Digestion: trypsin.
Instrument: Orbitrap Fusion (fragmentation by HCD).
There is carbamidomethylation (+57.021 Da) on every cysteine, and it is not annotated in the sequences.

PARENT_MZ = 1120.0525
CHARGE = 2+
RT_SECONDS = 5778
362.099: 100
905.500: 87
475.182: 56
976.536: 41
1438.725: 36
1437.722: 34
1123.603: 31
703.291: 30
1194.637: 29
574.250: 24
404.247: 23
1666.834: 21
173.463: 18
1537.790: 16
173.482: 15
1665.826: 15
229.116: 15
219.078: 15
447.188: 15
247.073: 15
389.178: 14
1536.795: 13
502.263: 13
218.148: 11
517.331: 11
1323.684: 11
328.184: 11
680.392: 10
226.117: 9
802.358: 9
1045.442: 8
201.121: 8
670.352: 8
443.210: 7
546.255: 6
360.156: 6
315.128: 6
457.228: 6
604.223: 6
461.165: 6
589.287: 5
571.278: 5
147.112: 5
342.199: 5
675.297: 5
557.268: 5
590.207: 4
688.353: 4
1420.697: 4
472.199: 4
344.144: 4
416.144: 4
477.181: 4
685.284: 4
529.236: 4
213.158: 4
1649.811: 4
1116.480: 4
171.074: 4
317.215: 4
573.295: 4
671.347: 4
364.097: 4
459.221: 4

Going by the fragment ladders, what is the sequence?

Charge 2+ and m/z 1120.0525 put the neutral mass of the precursor at 2238.090 Da.

Series: y; read from: C-terminus; start: water plus a proton (19.018):
y1 147.112: +128.094 = K
y2 218.148: +71.036 = A
y3 317.215: +99.067 = V
y4 404.247: +87.032 = S
y5 517.331: +113.084 = L/I
y6 680.392: +163.061 = Y
y8 905.500: +225.108 = a gap that could be P + Q
y9 976.536: +71.036 = A
y10 1123.603: +147.067 = F
y11 1194.637: +71.034 = A
y12 1323.684: +129.047 = E
y13 1437.722: +114.038 = N
y14 1536.795: +99.073 = V
y15 1665.826: +129.031 = E
Delta mass, final y ion to intact peptide (MH+): 573.27 = a gap, not read here

b-ion ladder, read starting at the N-terminus, from a single proton (1.007):
b2 247.073: +246.066 = a gap that could be D + M
b3 362.099: +115.026 = D
b4 475.182: +113.083 = L/I
b5 574.250: +99.068 = V
b6 703.291: +129.041 = E
b7 802.358: +99.067 = V
b9 1045.442: +243.084 = a gap that could be D + Q, or E + N, or G + W
b10 1116.480: +71.038 = A

Partial sequence: [gap 246.066]DLVEVNEAFA[gap 225.108]YLSVAK. L is written for L/I.

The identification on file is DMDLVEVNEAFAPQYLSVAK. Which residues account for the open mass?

246.066 = DM (calculated 246.067)
225.108 = PQ (calculated 225.111)
Its calculated mass is 2238.088 Da, and the precursor gives 2238.090.

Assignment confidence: 99%
Ion assignments:
* 147.112 = y1
* 201.121 = y2-NH3
* 213.158 = LV internal
* 218.148 = y2
* 219.078 = a2
* 226.117 = PQ internal
* 229.116 = DL internal
* 247.073 = b2
* 315.128 = NEA internal
* 317.215 = y3
* 328.184 = DLV internal
* 342.199 = LVE internal
* 360.156 = MDL internal
* 362.099 = b3
* 389.178 = PQY internal
* 404.247 = y4
* 447.188 = a4
* 457.228 = DLVE internal
* 459.221 = MDLV internal
* 472.199 = EVNE internal
* 475.182 = b4
* 502.263 = PQYL internal
* 517.331 = y5
* 546.255 = a5
* 574.250 = b5
* 675.297 = a6
* 680.392 = y6
* 685.284 = b6-H2O
* 703.291 = b6
* 802.358 = b7
* 905.500 = y8
* 976.536 = y9
* 1045.442 = b9
* 1116.480 = b10
* 1123.603 = y10
* 1194.637 = y11
* 1323.684 = y12
* 1420.697 = y13-NH3
* 1437.722 = y13
* 1438.725 = y13 isotope
* 1536.795 = y14
* 1537.790 = y14 isotope
* 1665.826 = y15
* 1666.834 = y15 isotope